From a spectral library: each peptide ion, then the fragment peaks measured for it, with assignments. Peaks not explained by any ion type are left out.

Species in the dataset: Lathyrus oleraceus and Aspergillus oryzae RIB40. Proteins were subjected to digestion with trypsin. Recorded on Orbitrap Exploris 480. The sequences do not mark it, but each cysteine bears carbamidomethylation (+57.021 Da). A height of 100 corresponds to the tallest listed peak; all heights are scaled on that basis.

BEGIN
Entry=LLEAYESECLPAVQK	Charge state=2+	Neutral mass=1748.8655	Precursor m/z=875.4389
# mass/charge int annotation
129.102 6 y(1)-18
136.076 22 imm Y
147.114 11 y(1)
199.181 61 a(2)
201.088 9 internal EA
227.175 57 b(2)
228.135 6 internal VQ
243.134 6 internal LE
257.160 10 y(2)-18
258.145 16 y(2)-17
265.118 5 internal YE-28
275.171 20 y(2)
293.115 12 internal YE
314.172 17 internal LEA
356.217 28 b(3)
364.151 10 internal EAY
374.240 13 y(3)
396.225 6 internal PAVQ
427.255 16 b(4)
477.234 13 internal LEAY
493.195 8 internal EAYE
542.330 100 y(5)
590.313 5 b(5)
655.421 10 y(6)
815.452 24 y(7)
944.489 16 y(8)
1031.525 50 y(9)
1095.486 6 b(9)
1142.566 11 y(10)-18
1160.562 54 y(10)
1323.630 40 y(11)
1523.705 19 y(13)
END
Estimated confidence: 99%

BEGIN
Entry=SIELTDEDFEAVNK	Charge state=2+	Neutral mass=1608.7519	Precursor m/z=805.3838
# mass/charge int annotation
129.102 6 y(1)-18
147.113 4 y(1)
173.129 100 a(2)
197.129 4 internal LT-18
201.123 61 b(2)
215.139 14 internal LT
217.083 3 internal TD
225.124 3 internal IE-18
243.134 8 internal IE
244.131 3 y(2)-17
261.155 24 y(2)
312.155 4 b(3)-18
326.172 5 internal ELT-18
330.166 50 b(3)
344.182 3 internal ELT
360.225 10 y(3)
415.255 3 a(4)
431.264 14 y(4)
443.247 6 b(4)
560.306 10 y(5)
707.378 12 y(6)
822.400 14 y(7)
933.440 3 y(8)-18
951.441 14 y(8)
1066.470 30 y(9)
1149.504 5 y(10)-18
1167.517 58 y(10)
1262.596 3 y(11)-18
1280.603 29 y(11)
1391.622 5 y(12)-18
1409.650 23 y(12)
END
Estimated confidence: 99%

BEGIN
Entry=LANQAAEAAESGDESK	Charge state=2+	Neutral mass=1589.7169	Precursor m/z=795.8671
# mass/charge int annotation
157.134 13 a(2)
185.129 18 b(2)
234.145 9 y(2)
243.109 37 internal NQ
272.125 6 internal AAE
299.171 17 b(3)
314.146 25 internal ANQ
363.189 7 y(3)
385.181 14 internal ANQA
427.232 16 b(4)
481.243 11 b(5)-17
498.270 18 b(5)
535.239 16 y(5)
569.307 5 b(6)
622.270 37 y(6)
637.781 6 y(13)-18(2+)
751.310 24 y(7)
822.349 42 y(8)
893.386 59 y(9)
1004.427 11 y(10)-18
1022.429 58 y(10)
1093.466 100 y(11)
1146.492 6 y(12)-18
1164.501 76 y(12)
1275.545 11 y(13)-17
1292.571 12 y(13)
1406.596 7 y(14)
END
Estimated confidence: 99%

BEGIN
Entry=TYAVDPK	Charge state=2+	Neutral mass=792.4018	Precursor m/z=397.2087
# mass/charge int annotation
129.102 13 y(1)-18
130.086 5 y(1)-17
136.076 17 imm Y
143.118 3 internal AV-28
147.113 15 y(1)
171.114 3 internal AV
226.155 11 y(2)-18
235.107 5 internal YA
237.123 100 a(2)
244.166 100 y(2)
265.118 25 b(2)
286.140 5 internal AVD
336.156 10 b(3)
359.193 6 y(3)
458.260 4 y(4)
529.298 41 y(5)
692.364 8 y(6)
END
Estimated confidence: 99%

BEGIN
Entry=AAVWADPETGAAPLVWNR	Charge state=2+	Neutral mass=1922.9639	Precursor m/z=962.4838
# mass/charge int annotation
159.092 39 imm W
213.086 7 internal DP
242.150 15 b(3)
286.154 8 internal VW
373.151 19 internal WAD
428.227 17 b(4)
472.218 6 internal VWAD
475.242 16 y(3)
499.267 10 b(5)
614.293 9 b(6)
655.848 7 y(12)(2+)
784.449 28 y(6)
855.491 12 y(7)
983.547 18 y(9)
1084.593 12 y(10)
1310.688 100 y(12)
1425.714 26 y(13)
1496.747 17 y(14)
1497.752 17 y(14) M+1
END
Estimated confidence: 99%

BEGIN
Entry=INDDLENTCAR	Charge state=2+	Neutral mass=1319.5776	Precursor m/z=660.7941
# mass/charge int annotation
133.043 15 imm C(cam)
175.119 30 y(1)
200.140 12 a(2)
211.107 22 b(2)-17
228.135 34 b(2)
230.077 27 internal ND
246.155 14 y(2)
343.164 17 b(3)
345.105 41 internal NDD
441.161 27 b(4)-17
458.188 33 b(4)
507.234 31 y(4)
621.278 61 y(5)
733.299 16 y(6)-17
750.322 100 y(6)
863.406 47 y(7)
978.430 49 y(8)
1093.455 90 y(9)
1207.501 67 y(10)
END
Estimated confidence: 99%